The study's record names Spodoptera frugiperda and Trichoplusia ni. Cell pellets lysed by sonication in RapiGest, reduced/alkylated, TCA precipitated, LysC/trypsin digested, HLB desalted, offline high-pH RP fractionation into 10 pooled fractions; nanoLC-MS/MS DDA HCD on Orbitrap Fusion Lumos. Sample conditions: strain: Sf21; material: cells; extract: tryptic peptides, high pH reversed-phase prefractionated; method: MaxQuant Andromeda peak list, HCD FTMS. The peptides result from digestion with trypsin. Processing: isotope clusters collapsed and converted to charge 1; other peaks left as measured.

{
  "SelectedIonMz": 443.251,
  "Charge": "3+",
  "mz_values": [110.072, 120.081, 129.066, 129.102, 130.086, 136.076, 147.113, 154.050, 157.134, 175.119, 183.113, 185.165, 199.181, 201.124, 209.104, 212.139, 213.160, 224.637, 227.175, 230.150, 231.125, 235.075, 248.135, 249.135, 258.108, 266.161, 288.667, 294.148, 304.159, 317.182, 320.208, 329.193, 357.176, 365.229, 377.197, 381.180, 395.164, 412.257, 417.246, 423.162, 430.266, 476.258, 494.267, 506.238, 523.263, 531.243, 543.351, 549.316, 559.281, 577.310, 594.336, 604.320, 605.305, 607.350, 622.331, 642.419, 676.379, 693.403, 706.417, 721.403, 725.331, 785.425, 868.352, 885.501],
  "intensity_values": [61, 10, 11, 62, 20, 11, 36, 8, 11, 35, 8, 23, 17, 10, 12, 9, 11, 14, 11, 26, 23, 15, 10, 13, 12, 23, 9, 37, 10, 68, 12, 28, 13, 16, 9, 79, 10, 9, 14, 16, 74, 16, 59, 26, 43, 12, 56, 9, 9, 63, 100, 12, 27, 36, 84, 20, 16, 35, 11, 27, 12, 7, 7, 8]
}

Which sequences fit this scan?
KHQEVVILSM(ox)K
Probability correct: 0.99

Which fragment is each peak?
y1+	147.113
y2+	294.148
y3+	381.180
y4+	494.267
y5+	607.350
y6+	706.417
b2+	266.161
b4+	523.263
b5+	622.331
b6+	721.403
y1-H2O+	129.102
y1-NH3+	130.086
y2-CH4SO+	230.150
y3-CH4SO+	317.182
y4-CH4SO+	430.266
y4-H2O+	476.258
y5-CH4SO+	543.351
y6-CH4SO+	642.419
b2-NH3+	249.135
b3-NH3+	377.197
b4-NH3+	506.238
b5-H2O+	604.320
b5-NH3+	605.305
a5+	594.336
a6+	693.403
int QEV	357.176
int HQE	395.164
imm. H	110.072